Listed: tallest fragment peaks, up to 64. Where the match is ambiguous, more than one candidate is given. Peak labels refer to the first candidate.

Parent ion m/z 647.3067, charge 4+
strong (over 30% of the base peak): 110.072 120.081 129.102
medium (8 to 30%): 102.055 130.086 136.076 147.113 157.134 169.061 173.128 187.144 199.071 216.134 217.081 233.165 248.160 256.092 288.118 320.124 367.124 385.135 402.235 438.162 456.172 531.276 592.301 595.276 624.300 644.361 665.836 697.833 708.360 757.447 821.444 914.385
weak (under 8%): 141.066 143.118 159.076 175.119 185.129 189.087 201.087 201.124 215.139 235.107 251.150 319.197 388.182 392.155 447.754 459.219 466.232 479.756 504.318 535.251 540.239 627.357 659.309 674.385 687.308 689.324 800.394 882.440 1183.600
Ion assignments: 102.055 = a1, 110.072 = H immonium, 120.081 = F immonium, 129.102 = y1-18, 130.086 = y1-17, 147.113 = y1, 159.076 = a2, 169.061 = b2-18, 189.087 = internal SE-28, 199.071 = internal SE-18, 201.087 = internal EA, 216.134 = internal SK, 217.081 = internal SE, 235.107 = internal FS, 248.160 = y2, 251.150 = internal HL, 256.092 = b3-18, 288.118 = internal SEA, 319.197 = y3, 320.124 = internal GDF, 385.135 = b4-18, 388.182 = internal SKGD, 402.235 = y4-64, 447.754 = y8-64(2+), 456.172 = b5-18, 466.232 = y4, 479.756 = y8(2+), 531.276 = y5-64, 540.239 = b11(2+), 592.301 = y11-64(2+), 595.276 = y5, 624.300 = y11(2+), 644.361 = y6-64, 665.836 = y12-64(2+), 689.324 = y12-17(2+), 697.833 = y12(2+), 708.360 = y6, 757.447 = y7-64, 821.444 = y7, 914.385 = b10-18, 1183.600 = y11-64
First choice: EGSEAASKGDFLFSSDHLIEM[+15.9949]ATK, good
Chemical formula: C111H172N28O41S | Bonds covered: 11 of 23 | Protein: Unconventional myosin-Ib (MYO1B, O43795) | Protein positions: 1053-1076 | Precursor neutral mass: 2585.198 Da | Order taken from the database: E1-F11, S14-D16

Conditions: The sample under study is from Homo sapiens. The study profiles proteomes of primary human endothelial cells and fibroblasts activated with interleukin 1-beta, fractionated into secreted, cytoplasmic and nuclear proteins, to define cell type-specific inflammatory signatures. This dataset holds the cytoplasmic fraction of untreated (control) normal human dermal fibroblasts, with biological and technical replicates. Experimental condition: material: primary fibroblasts; treatment: untreated control; extract: cytoplasmic fraction; method: LC-MS/MS data-dependent, Q Exactive, label-free. Proteolysis was carried out with trypsin. Fragmented using HCD.